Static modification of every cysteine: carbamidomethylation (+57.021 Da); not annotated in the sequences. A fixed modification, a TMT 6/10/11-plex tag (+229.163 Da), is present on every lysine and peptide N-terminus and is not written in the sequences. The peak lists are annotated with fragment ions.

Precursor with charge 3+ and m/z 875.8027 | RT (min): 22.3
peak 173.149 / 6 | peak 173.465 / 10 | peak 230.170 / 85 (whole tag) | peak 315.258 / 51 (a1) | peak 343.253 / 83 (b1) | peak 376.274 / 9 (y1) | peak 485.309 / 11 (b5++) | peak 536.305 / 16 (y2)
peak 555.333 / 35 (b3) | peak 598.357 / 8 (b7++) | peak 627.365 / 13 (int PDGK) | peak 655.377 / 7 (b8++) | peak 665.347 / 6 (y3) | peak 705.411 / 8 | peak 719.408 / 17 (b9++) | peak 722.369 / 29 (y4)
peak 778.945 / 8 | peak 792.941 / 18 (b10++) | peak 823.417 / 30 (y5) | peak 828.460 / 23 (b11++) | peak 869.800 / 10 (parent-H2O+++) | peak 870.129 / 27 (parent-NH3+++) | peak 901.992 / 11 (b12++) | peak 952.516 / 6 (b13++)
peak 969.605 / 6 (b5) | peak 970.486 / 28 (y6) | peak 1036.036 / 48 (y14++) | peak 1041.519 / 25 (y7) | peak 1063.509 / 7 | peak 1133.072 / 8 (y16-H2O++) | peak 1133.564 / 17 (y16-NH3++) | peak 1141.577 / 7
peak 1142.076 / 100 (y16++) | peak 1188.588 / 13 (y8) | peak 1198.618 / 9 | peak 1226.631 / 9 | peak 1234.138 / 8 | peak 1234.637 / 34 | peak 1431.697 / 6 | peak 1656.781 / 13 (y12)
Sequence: IPDGKPENQFAFTGECK (0.99)
Elemental formula: C109[13C]12H188N25[15N]3O34S
Precursor error: -0.5 ppm
Intensity explained: 87%
Backbone bonds with an ion: 13 of 16
Protein: Inorganic pyrophosphatase (CTHT_0054290, G0SBP3)
Organism: Chaetomium thermophilum

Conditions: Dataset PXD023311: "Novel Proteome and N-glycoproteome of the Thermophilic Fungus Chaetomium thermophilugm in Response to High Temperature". Species sampled: Thermochaetoides thermophila. Experimental condition: strain: CGMCC 3.17990; material: mycelium; medium: CCM medium; time: 3 days growth; temperature: 30, 50 and 55 °C mixed in one TMT set; fraction: 4. The peptides result from digestion with trypsin. Instrument: Q Exactive Plus, HCD.